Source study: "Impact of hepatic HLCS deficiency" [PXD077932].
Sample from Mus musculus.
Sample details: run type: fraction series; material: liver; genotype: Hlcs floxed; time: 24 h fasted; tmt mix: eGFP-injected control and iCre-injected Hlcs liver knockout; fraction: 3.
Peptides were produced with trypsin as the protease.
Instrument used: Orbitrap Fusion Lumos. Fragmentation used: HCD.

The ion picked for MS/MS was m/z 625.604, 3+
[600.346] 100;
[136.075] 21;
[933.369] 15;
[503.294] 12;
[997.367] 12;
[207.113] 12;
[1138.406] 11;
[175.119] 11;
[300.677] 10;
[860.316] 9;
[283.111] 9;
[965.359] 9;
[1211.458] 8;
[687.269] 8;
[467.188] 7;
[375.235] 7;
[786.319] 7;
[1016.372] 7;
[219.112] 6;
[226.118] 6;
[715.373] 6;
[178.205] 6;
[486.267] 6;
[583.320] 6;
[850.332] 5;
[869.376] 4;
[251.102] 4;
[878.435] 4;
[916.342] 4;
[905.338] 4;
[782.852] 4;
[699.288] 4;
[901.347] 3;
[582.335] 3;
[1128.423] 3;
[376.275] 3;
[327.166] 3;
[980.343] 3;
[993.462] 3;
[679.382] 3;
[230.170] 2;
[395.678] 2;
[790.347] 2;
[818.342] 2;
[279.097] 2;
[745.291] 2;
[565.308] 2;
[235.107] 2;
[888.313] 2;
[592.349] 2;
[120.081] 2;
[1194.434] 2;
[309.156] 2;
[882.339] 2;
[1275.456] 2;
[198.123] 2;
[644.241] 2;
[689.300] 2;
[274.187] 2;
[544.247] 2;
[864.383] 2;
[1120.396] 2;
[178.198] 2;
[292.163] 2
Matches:
1) M(ox)YGRDNEDYDPQTVR (99%)
Formula: C77H115N23O30S
Calculated mass: 1873.7901 Da
Share of listed intensity explained: 65%
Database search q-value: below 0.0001
Source protein: Ubiquitin carboxyl-terminal hydrolase 9X (Usp9x, P70398)
Precursor neutral mass: 1873.790 Da
Order taken from the database: G3-E7
Fragment assignments:
136.075,imm Y
175.119,y1
198.123,int. PQ-CO
226.118,int. PQ
251.102,int. DY-CO
274.187,y2
279.097,int. DY
283.111,a2
292.163,y5-NH3 2+
300.677,y5 2+
309.156,int. PQT-H2O
327.166,int. PQT
375.235,y3
486.267,y4-NH3
503.294,y4
582.335,y5-H2O
583.320,y5-NH3
600.346,y5
689.300,b6-CH4SO
715.373,y6
782.852,y13 2+
818.342,b7-CH4SO
864.383,y14 2+
878.435,y7
882.339,b7
933.369,b8-CH4SO
980.343,b8-NH3
993.462,y8
997.367,b8
1211.458,b10-CH4SO
1275.456,b10